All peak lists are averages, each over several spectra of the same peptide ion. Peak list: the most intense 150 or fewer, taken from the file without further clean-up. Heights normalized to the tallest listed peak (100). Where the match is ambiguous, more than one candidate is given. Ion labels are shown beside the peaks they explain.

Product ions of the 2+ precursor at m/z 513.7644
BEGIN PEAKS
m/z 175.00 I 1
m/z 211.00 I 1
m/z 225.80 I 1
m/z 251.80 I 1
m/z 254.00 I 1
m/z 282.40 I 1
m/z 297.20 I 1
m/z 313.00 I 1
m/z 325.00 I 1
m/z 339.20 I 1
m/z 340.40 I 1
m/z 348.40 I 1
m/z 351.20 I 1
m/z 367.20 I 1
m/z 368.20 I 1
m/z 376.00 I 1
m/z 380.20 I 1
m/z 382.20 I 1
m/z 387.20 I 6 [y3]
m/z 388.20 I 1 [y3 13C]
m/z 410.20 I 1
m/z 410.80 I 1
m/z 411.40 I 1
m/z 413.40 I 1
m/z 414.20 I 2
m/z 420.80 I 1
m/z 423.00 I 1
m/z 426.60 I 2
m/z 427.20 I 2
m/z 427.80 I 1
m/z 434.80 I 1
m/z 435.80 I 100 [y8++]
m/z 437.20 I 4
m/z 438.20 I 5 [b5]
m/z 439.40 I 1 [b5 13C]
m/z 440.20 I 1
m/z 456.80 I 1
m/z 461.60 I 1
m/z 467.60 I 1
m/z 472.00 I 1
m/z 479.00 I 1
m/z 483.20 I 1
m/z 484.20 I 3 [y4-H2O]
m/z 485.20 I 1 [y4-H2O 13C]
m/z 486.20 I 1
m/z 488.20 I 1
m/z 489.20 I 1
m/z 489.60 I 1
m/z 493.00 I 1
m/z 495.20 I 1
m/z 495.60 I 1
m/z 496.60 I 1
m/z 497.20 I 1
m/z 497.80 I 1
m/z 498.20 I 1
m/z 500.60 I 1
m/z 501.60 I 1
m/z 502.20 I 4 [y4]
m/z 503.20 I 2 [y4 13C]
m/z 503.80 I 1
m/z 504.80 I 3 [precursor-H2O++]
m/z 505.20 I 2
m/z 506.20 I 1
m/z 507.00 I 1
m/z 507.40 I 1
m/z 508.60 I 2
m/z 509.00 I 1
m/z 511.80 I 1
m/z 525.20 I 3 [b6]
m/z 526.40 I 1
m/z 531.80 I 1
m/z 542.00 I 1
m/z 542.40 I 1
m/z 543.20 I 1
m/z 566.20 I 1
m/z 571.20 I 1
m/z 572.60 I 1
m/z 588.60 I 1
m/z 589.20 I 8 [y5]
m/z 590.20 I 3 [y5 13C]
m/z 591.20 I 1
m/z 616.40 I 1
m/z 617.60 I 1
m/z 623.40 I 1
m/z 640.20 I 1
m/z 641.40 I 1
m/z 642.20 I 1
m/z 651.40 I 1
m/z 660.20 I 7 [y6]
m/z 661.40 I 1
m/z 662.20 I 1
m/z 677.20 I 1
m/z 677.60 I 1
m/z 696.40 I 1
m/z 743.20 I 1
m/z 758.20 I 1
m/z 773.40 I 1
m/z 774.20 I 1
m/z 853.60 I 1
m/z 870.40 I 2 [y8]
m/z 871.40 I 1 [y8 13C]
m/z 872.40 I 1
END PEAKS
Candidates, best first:
  GVPLASDPDR	0.99
Mods: none
Calculated monoisotopic mass: 1025.5142 Da

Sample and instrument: Sample species: Danio rerio. Fragmentation by CID. MS2 resolution: low (0.5 m/z tolerance).